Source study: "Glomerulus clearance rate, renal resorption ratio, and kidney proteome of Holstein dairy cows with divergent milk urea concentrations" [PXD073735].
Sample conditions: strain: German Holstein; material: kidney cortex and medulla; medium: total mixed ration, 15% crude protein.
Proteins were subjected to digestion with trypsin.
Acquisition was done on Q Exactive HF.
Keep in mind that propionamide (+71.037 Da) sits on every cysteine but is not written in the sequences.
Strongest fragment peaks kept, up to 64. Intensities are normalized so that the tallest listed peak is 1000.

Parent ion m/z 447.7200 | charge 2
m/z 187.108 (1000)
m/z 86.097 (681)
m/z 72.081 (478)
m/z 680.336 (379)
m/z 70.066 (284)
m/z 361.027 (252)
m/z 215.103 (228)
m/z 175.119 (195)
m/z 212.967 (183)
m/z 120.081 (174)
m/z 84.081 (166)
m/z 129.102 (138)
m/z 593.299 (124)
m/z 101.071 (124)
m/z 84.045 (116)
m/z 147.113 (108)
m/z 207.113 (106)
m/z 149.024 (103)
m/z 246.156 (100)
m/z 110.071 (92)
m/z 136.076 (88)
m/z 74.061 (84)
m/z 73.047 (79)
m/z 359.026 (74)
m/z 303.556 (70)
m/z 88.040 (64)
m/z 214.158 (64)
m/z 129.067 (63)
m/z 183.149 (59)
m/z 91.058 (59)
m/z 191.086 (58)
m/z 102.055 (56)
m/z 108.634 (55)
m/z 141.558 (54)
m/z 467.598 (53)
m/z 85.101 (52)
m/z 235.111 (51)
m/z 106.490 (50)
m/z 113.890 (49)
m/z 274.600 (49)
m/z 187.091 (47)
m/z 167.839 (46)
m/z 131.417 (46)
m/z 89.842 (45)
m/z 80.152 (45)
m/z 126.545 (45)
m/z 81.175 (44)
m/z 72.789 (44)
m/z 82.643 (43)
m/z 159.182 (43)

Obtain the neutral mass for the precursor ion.
893.425 Da, found by subtracting 1.00728 from the m/z and multiplying the difference by 2.

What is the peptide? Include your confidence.
DVSFAEAR
How sure: 90%

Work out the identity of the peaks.
187.108 = a(2); 72.081 = V immonium; 680.336 = y(6); 215.103 = b(2); 175.119 = y(1); 120.081 = F immonium; 593.299 = y(5); 84.045 = E-H2O immonium; 246.156 = y(2); 88.040 = a(1); 102.055 = E immonium

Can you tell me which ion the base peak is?
Ion a(2) is the peak at m/z 187.108: the first 2 residues (DV), charge 1+, minus CO.